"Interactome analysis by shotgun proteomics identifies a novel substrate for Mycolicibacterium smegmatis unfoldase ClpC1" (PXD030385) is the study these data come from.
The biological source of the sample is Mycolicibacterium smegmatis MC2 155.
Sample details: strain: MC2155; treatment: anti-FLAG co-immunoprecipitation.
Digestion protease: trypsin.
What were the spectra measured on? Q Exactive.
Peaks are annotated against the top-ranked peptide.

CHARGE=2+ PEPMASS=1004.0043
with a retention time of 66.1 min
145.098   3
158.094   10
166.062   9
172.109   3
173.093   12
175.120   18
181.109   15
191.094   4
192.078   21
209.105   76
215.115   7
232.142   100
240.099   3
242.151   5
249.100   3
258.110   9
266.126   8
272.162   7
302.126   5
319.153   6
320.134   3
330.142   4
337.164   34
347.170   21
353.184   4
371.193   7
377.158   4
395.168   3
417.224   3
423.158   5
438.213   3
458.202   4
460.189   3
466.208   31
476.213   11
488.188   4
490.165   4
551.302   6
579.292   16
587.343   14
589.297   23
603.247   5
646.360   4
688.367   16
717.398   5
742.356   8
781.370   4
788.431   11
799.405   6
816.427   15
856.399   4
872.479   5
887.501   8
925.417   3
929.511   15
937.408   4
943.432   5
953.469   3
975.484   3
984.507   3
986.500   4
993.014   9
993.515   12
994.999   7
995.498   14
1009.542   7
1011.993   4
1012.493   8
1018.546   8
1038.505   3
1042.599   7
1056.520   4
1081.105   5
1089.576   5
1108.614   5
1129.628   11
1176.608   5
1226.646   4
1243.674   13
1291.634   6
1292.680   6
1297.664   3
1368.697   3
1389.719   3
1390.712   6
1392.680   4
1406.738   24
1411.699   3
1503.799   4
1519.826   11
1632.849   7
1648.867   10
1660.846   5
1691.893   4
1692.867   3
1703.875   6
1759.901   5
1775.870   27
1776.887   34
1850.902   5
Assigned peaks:
  158.094 y1-NH3
  175.120 y1
  181.109 a2
  191.094 b2-H2O
  209.105 b2
  215.115 y2-NH3
  232.142 y2
  242.151 int. LQ
  266.126 int. HQ
  319.153 b3-H2O
  320.134 b3-NH3
  330.142 y3-NH3
  337.164 b3
  347.170 y3
  458.202 y4-H2O
  476.213 y4
  488.188 b4
  589.297 y5
  688.367 y6
  799.405 y7-NH3
  816.427 y7
  929.511 y8
  994.999 precursor-H2O^2
  995.498 precursor-NH3^2
  1042.599 y9
  1129.628 y10
  1226.646 y11-NH3
  1243.674 y11
  1389.719 y12-NH3
  1406.738 y12
  1519.826 y13
  1632.849 a14
  1660.846 b14
  1775.870 b15
  1776.887 b15 13C
Best match: AHQEIYNSLLQVLEDGR and a sodium ion in place of a proton (+21.982 Da), position not fixed by the fragments
P(correct): 0.90
Protein match: ATP-dependent Clp protease ATP-binding subunit ClpC1 (clpC1, A0R574)
Organism: Mycolicibacterium smegmatis